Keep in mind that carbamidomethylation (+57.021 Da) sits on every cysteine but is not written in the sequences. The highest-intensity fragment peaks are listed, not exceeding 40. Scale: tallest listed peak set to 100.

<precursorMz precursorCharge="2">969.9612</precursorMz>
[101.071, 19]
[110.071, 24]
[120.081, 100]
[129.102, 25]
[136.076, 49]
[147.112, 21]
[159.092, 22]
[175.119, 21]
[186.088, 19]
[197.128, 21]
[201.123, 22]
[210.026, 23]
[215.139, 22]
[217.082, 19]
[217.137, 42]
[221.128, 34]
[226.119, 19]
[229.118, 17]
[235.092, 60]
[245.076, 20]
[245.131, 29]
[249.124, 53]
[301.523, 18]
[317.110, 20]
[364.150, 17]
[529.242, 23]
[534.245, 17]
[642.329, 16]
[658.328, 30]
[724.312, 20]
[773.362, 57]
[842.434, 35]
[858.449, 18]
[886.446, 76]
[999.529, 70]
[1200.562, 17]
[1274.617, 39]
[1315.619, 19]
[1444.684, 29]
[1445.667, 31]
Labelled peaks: 235.092 -> y2 +TD, 245.131 -> b2 +MI, 658.328 -> b5 +IYH, 773.362 -> b6 +D, 886.446 -> b7 +I, 999.529 -> b8 +I, 1315.619 -> b11 +SND, 1444.684 -> b12 +E, 217.082 -> y2-H2O, 364.150 -> y3-H2O, 217.137 -> a2, 858.449 -> a7, 201.123 -> int(IS), 221.128 -> int(FT-CO), 229.118 -> int(DI), 245.076 -> int(DE), 249.124 -> int(FT), 317.110 -> int(SND), 529.242 -> int(IYHD), 110.071 -> imm. H, 120.081 -> imm. F, 136.076 -> imm. Y
Possible peptides:
- MIIYHDIISNDELFTD	0.99
Mods: none | Formula: C87H131N19O29S | Theoretical neutral mass: 1937.9081 Da | Precursor mass error: -0.1 ppm | Explained intensity: 67% | Bond coverage: 8 of 15 | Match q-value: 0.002 | From protein: TCTP domain-containing protein (DPMN_139283, A0A9D4G983) | Peptide ends: one end was not made by the enzyme | Residues the ladder does not order: M1-I2, I3-H5, S9-D11, L13-F14, T15-D16

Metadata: The material is from Dreissena rostriformis bugensis. Sample details: material: digestive gland. Proteins were proteolysed with trypsin. Instrument | Q Exactive HF-X.